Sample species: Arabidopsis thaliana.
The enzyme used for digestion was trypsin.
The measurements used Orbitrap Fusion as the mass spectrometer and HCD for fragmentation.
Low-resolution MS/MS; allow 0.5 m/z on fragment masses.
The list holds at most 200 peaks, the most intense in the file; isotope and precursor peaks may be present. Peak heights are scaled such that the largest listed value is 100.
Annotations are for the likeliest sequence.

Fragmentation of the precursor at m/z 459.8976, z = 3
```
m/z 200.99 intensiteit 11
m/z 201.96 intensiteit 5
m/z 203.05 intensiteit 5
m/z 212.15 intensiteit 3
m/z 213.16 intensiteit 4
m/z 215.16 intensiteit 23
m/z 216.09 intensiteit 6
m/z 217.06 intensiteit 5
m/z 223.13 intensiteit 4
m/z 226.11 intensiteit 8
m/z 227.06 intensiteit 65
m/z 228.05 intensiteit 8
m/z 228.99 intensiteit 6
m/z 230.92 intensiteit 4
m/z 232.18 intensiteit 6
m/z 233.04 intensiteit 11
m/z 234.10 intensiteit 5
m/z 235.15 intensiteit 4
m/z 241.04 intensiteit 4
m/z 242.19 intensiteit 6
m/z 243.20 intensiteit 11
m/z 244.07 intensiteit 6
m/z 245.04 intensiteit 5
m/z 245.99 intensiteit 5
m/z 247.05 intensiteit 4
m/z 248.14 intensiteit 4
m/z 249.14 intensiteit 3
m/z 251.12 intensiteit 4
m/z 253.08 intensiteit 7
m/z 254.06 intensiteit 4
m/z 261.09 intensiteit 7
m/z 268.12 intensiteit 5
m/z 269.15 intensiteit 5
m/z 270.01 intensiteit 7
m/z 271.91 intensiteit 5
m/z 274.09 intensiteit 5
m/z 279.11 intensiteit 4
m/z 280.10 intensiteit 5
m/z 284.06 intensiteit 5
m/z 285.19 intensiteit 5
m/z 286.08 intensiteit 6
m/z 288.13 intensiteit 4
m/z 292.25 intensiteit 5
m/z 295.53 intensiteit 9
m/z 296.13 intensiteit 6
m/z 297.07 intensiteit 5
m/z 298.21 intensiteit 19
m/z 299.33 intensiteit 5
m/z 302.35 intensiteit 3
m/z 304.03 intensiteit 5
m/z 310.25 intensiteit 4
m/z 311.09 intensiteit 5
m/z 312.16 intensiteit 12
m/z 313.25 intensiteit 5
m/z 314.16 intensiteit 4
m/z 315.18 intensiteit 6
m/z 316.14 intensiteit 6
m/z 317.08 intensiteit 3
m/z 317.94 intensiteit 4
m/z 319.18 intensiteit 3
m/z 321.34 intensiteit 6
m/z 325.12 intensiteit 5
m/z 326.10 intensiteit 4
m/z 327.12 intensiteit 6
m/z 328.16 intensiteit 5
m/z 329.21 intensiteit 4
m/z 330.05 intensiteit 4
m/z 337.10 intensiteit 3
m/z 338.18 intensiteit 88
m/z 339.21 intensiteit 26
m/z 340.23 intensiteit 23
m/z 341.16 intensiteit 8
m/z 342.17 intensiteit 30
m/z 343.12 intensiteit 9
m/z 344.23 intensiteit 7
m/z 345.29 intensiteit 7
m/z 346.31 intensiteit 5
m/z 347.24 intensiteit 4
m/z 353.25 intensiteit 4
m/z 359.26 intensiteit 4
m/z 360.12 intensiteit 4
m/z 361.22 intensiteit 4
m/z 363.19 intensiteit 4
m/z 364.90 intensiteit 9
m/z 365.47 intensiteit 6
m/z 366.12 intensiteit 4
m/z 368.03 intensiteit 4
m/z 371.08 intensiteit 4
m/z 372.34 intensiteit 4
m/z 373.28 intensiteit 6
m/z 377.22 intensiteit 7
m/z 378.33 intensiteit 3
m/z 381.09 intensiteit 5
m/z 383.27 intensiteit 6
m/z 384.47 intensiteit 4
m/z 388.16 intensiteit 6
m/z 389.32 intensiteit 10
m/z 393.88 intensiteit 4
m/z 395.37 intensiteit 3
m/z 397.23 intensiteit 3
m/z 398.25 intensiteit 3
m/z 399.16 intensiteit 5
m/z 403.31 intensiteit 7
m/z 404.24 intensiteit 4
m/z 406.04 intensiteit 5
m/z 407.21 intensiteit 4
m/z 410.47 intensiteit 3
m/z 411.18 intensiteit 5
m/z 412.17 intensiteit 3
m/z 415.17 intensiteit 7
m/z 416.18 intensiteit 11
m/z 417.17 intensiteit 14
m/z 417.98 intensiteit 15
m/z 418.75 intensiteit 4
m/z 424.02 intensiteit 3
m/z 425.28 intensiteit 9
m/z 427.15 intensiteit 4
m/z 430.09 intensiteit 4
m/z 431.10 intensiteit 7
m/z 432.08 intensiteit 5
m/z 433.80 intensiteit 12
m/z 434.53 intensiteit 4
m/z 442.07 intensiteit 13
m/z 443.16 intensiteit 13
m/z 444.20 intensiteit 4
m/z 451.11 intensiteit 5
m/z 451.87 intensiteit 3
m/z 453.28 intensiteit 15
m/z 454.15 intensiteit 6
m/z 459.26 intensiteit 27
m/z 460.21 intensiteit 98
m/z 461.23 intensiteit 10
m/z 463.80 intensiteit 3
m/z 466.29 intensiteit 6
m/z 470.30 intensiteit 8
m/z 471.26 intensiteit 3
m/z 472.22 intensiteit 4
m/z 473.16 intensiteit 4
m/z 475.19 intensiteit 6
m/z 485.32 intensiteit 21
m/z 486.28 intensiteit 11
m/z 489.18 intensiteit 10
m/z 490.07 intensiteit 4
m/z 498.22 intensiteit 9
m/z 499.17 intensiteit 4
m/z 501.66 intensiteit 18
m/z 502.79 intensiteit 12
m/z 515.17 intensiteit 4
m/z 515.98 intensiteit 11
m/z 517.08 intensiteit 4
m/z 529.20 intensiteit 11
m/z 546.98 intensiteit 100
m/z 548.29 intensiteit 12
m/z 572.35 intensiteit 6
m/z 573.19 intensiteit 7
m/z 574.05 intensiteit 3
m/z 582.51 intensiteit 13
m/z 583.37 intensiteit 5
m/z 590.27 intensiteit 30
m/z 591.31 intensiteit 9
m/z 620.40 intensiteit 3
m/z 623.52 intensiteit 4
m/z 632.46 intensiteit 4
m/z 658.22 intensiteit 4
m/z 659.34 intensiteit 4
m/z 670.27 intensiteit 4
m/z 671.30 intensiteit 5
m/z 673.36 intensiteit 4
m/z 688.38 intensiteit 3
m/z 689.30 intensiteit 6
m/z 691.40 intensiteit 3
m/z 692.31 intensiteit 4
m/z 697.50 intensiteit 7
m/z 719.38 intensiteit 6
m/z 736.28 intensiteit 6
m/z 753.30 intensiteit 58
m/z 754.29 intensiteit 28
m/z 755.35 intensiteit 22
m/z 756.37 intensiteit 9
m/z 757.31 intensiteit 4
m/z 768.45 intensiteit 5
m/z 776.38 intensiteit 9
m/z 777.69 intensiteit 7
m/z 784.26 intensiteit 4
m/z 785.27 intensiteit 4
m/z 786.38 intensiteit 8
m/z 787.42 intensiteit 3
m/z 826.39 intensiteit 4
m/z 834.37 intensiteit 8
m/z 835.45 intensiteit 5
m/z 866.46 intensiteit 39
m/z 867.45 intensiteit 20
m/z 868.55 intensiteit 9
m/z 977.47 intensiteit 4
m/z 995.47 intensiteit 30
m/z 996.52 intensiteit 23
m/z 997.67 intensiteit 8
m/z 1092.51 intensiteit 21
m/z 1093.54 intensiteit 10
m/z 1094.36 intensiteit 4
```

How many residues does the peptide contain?
11 residues.

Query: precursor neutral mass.
1376.671 Da = 3 × (m/z − 1.00728).

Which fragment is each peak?
338.18 y2 +YR, 453.28 y3 +D, 227.06 y3++, 590.27 y4 +H, 753.30 y5 +Y, 866.46 y6 +I, 433.80 y6++, 995.47 y7 +E, 498.22 y7++, 1092.51 y8 +P, 546.98 y8++, 582.51 y9++ +A, 215.16 b2 +LT, 383.27 b4 +AP, 454.15 y3 13C, 591.31 y4 13C, 754.29 y5 13C, 867.45 y6 13C, 996.52 y7 13C, 1093.54 y8 13C

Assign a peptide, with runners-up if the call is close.
LTAPEIYHDYR, probability 0.99

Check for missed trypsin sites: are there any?
No.

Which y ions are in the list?
y2, y3, y4, y5, y6, y7, y8 and y9.